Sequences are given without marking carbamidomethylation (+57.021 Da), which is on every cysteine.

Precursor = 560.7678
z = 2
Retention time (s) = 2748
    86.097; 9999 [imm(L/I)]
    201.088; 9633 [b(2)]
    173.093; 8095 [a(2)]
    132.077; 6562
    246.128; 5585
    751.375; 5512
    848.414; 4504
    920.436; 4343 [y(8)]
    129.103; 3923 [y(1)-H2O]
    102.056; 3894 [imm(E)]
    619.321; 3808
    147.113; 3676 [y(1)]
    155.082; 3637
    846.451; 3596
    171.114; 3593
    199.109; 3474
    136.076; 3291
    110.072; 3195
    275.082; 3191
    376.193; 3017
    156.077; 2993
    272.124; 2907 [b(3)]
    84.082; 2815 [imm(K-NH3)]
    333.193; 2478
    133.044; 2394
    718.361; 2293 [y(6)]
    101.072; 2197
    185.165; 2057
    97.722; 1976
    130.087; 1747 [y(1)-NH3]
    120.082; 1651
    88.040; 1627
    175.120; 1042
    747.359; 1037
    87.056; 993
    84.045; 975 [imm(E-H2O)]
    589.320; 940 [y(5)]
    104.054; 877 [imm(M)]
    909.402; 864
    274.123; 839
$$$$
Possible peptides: {"AEAMEAELEK": 0.99}
Calculated monoisotopic mass: 1119.5118 Da | Mass error: +8.3 ppm | Matched intensity: 43% | Cleavages seen: 5 of 9 | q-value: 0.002 | From protein: Tropomyosin (NEMVEDRAFT_v1g237239, Q6S5G5) | Neutral mass: 1119.521 Da | Termini: one end was not made by the enzyme

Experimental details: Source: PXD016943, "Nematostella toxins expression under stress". In terms of species, the sample is from Nematostella vectensis. The protease here was trypsin. Tandem mass spectra were obtained on Q Exactive by means of HCD fragmentation.